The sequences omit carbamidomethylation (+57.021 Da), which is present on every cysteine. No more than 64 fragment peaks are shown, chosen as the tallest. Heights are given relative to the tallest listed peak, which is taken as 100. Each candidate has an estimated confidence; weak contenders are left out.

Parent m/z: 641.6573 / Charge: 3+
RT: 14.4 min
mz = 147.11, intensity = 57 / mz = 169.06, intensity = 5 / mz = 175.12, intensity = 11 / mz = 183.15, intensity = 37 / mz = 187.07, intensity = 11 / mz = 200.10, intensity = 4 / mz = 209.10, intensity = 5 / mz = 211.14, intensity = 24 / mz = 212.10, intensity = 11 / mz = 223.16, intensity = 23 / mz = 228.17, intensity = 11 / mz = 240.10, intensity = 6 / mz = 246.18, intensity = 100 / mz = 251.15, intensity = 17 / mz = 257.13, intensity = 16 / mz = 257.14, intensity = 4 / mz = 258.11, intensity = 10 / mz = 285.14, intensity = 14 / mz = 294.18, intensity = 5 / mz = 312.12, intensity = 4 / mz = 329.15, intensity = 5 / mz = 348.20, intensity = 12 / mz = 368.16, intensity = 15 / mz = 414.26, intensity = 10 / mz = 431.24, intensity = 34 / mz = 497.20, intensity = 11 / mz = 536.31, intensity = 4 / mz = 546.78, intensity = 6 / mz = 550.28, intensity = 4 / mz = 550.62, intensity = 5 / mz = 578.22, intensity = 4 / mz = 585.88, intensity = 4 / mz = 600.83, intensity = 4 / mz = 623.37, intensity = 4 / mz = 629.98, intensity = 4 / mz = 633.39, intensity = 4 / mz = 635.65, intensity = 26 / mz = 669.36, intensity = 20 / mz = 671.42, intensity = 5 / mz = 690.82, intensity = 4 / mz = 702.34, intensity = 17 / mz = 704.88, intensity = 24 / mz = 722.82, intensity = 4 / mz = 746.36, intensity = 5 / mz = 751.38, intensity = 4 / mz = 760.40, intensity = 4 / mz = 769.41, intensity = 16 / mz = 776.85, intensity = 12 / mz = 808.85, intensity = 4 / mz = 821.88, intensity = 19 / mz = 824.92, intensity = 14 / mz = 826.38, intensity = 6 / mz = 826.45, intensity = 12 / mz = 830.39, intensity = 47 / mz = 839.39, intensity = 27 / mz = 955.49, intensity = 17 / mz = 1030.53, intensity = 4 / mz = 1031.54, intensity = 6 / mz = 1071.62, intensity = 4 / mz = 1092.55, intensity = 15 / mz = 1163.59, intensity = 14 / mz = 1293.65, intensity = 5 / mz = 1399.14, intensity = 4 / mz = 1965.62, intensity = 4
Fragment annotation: 147.11 = y1, 246.18 = y2, 1071.62 = y10, 536.31 = y10++, 600.83 = y11++, 669.36 = y12++, 704.88 = y13++, 769.41 = y14++, 187.07 = b2, 258.11 = b3, 839.39 = b16++, 228.17 = y2-H2O, 760.40 = y14-H2O++, 824.92 = y15-NH3++, 169.06 = b2-H2O, 240.10 = b3-H2O, 368.16 = b4-H2O, 497.20 = b5-H2O, 830.39 = b16-H2O++, 635.65 = precursor-H2O+++, 200.10 = int. AQ, 209.10 = int. AH, 257.13 = int. GAQ, 329.15 = int. AQE
Best hit: EGAQEAHEAIRPSSVDVK
Match confidence: secure, 99%
Modified residues: none
Formula: C80H131N25O30
Precursor mass error: +0.4 ppm
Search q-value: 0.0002
Taxon: Aliivibrio salmonicida

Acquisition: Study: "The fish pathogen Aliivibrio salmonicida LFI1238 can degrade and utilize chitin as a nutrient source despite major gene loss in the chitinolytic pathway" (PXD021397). Source organism: Aliivibrio salmonicida LFI1238. The sample: strain: LFI1238; medium: minimal medium with 1% beta-chitin as sole carbon source; time: mid-exponential phase. Proteolytic enzyme: trypsin. MS instrument: Q Exactive | fragmentation: HCD.